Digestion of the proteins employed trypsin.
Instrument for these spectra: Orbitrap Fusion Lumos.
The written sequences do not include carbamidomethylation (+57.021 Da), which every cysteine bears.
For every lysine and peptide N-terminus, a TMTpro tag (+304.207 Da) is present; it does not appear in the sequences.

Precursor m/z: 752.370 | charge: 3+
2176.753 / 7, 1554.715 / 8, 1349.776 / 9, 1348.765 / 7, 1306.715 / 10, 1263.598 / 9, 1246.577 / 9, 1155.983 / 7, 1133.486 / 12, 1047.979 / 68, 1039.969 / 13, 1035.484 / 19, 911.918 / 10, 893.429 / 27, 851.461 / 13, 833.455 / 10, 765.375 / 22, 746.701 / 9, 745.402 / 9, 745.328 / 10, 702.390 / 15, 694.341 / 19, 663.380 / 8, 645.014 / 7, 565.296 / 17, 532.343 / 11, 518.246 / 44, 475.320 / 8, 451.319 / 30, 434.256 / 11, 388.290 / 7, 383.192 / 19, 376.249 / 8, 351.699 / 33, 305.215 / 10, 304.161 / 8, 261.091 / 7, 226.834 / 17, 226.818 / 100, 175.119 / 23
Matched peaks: 175.119 is y1 +R | 304.161 is y2 +E | 702.390 is y5 +LER | 351.699 is y5²⁺ | 1035.484 is y8 +SMD | 518.246 is y8²⁺ | 1263.598 is y10 +LD | 434.256 is b1 +E | 565.296 is b2 +M | 694.341 is b3 +E | 765.375 is b4 +A | 893.429 is b5 +Q | 1133.486 is y9-NH3 | 1246.577 is y10-NH3 | 746.701 is precursor-NH3³⁺ | 261.091 is int(ME) | 305.215 is intact tag
Assignment: EMEAQVLDSMDLERER, probability 0.99
Mods: only the fixed ones; Matched intensity: 43%; Observed mass: 2254.088 Da; Order taken from the database: L7-D8, S9-D11, L12-R14